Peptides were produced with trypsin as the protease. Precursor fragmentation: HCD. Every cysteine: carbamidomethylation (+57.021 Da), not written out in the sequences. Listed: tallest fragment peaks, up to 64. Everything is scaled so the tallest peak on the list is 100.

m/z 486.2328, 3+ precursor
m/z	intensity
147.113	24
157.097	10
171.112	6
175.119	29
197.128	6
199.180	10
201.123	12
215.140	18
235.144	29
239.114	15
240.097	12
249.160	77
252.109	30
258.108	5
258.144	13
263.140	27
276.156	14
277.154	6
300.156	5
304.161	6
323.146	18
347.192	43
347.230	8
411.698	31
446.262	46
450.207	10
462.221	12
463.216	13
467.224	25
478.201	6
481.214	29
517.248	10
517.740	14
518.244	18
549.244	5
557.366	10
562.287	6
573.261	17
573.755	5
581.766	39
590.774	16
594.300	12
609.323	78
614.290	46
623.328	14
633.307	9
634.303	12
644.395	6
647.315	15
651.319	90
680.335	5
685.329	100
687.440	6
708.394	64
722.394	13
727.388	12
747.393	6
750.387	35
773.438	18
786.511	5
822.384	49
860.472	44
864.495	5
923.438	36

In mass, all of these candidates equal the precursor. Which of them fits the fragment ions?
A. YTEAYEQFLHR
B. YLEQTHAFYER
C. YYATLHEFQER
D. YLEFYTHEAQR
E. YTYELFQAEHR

YLEQTHAFYER, candidate B. Matched b and y fragment ions: 2 for A, 12 for B, 3 for C, 4 for D and 2 for E.

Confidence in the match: 0.99
Fragment matches:
y(1) 175.119
y(2) 304.161
y(3) 467.224
y(4) 614.290
y(5) 685.329
y(6) 822.384
y(6)++ 411.698
y(7) 923.438
y(7)++ 462.221
y(9)++ 590.774
y(10)++ 647.315
b(2) 277.154
y(8)-H2O++ 517.248
y(8)-NH3++ 517.740
y(9)-H2O++ 581.766
a(2) 249.160
y(8)-NH3++ isotope 518.244
Probable second peptide in the scan: NHATGLGVVYVAEK (3+, m/z 486.60): y(1) 147.113, b(2) 252.109, y(2) 276.156, b(3) 323.146, y(3) 347.192, y(4) 446.262, b(5) 481.214, b(6) 594.300, y(5) 609.323, b(7) 651.319, y(6) 708.394, b(8) 750.387